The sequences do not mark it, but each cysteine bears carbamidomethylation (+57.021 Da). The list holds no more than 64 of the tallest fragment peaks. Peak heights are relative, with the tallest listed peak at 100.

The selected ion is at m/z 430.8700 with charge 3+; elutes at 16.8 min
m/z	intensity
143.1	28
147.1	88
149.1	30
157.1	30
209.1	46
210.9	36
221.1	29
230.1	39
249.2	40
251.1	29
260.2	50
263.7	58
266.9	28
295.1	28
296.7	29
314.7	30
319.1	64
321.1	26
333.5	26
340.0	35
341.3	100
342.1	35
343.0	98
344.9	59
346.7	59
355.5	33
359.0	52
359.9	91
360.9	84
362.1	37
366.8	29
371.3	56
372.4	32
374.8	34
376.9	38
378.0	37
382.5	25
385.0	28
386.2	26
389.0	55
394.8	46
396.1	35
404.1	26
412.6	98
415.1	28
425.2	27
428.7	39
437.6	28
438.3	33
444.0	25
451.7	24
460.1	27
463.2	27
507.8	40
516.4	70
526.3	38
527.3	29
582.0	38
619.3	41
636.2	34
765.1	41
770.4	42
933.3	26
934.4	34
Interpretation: KNDYDEHELK, high, 99%
Modifications: none
Chemical formula: C55H83N15O21
Precursor error: -0.5 ppm
Explained intensity: 16%
Backbone bonds with an ion: 8 of 9
Protein: PSP1 C-terminal domain protein (HMPREF0389_00585, D6GSM7)
Location: 279-288
Neutral mass: 1289.588 Da
Explained peaks: 147.1 (y(1)), 516.4 (b(8)++), 260.2 (y(2)), 770.4 (y(6)), 526.3 (y(4)), 582.0 (y(9)++), 636.2 (b(5)), 425.2 (parent-H2O+++), 933.3 (y(7)), 451.7 (b(7)++)

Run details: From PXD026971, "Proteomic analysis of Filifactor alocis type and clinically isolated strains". Sample species: Filifactor alocis. Sample conditions: material: cells; medium: fastidious anaerobe agar; time: 3 days; extract: tryptic digest (PreOmics iST). Peptides were produced with trypsin as the protease. Precursors were fragmented using HCD; instrument: Orbitrap Fusion. The fragment scans are low resolution (about ±0.5 m/z).